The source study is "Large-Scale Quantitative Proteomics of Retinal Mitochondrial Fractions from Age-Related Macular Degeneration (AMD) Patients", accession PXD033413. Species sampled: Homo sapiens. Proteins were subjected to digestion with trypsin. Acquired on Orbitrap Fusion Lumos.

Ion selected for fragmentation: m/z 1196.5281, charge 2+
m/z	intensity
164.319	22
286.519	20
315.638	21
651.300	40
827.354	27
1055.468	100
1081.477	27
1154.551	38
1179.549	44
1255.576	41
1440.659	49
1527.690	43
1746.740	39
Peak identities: y6 = 651.300, y10 = 1055.468, y11 = 1154.551, y12 = 1255.576, y14 = 1440.659, y15 = 1527.690
Likeliest peptide: SSLSGQSSMSGQTVSTTDSSTSNR, 90%
Modified residues: none
Precursor mass error: -1.6 ppm
Explained intensity: 61%
Bond coverage: 6 of 23
Protein: SAM and SH3 domain-containing protein 1 (SASH1, O94885)
Protein positions: 513-536
Stretches of unproven order: S1-M9, G11-Q12, S15-D18, S19-R24